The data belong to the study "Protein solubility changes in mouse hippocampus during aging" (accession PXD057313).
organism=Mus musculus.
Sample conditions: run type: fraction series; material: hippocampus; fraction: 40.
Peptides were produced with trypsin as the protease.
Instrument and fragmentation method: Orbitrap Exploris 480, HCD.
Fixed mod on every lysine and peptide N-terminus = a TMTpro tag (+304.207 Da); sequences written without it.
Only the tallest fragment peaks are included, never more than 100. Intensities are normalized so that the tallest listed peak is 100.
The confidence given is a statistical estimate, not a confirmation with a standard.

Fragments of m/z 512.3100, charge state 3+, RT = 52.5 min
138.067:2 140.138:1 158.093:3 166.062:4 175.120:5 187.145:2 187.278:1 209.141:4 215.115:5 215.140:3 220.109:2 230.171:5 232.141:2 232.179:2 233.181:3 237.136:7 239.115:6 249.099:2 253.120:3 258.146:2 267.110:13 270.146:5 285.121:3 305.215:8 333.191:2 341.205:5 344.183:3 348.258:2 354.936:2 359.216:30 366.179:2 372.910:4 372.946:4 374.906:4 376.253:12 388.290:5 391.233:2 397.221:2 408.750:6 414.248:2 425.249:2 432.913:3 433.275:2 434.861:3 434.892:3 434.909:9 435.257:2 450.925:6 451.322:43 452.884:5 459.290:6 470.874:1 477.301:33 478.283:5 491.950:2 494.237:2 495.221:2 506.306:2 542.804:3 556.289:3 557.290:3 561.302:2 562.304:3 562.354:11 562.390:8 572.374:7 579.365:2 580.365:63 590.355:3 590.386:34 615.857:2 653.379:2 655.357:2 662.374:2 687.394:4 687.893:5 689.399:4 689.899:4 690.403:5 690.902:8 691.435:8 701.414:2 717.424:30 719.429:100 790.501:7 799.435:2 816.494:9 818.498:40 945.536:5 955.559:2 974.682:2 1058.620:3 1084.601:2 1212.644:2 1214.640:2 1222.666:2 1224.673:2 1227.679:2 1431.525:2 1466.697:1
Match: ATIEVHEK
Match probability: 0.99
Precursor error: +4.5 ppm
Share of listed intensity explained: 74%
Protein match: Neural cell adhesion molecule L1-like protein (Chl1, P70232)
Taxon: Mus musculus
Residues the ladder does not order: none
Annotated peaks:
187.145: internal TI-CO
209.141: internal VH-CO
215.140: internal TI
237.136: internal VH
239.115: internal HE-CO
249.099: internal HE-H2O
267.110: internal HE
305.215: tag ion
344.183: internal TIE
348.258: a1
359.216: y3(2+)
366.179: internal EVH
376.253: b1
408.750: y4(2+)
451.322: y1
459.290: b2-H2O
477.301: b2
478.283: b6(2+)
495.221: internal EVHE
506.306: precursor-H2O(3+)
542.804: b7(2+)
562.354: y2-H2O
562.390: a3
572.374: b3-H2O
580.365: y2
590.386: b3
691.435: a4
701.414: b4-H2O
717.424: y3
719.429: b4
790.501: a5
816.494: y4
818.498: b5
945.536: y5
955.559: b6
1058.620: y6
1084.601: b7